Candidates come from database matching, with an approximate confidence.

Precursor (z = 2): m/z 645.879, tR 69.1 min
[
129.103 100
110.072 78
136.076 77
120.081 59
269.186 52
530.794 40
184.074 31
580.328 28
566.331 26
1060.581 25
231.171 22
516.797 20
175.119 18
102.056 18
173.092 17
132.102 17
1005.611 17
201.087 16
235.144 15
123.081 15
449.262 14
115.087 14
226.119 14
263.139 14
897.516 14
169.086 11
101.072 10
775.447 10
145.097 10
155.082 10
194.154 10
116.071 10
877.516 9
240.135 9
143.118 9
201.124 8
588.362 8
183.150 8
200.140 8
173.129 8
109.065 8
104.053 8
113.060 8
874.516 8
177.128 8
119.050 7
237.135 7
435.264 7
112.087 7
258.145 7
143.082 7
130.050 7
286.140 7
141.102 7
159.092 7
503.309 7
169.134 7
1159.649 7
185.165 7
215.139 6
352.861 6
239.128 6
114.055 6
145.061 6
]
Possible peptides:
* DGIKDRVLYVL (high, 99%)
Chemical formula: C59H99N15O17
Matched intensity: 29%
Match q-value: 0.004
Protein: Acyl carrier protein, mitochondrial (Ndufab1, Q9CR21)
Residues the ladder does not order: G2-I3, D5-L8
Peak labels: 132.102 [y1], 231.171 [y2], 877.516 [y7], 1005.611 [y8], 503.309 [y8^2], 588.362 [y10^2], 286.140 [b3], 897.516 [b8], 449.262 [b8^2], 1060.581 [b9], 530.794 [b9^2], 1159.649 [b10], 580.328 [b10^2], 145.061 [a2], 258.145 [a3], 112.087 [Imm-R-17], 136.076 [Imm-Y]

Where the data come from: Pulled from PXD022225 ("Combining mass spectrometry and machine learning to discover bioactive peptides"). Sample origin: Mus musculus. The sample: material: brain; strain: C57BL/KS; genotype: Lepr db/+; health: lean control; time: age 15 weeks. Protease digestion: not performed. Fragmentation by HCD.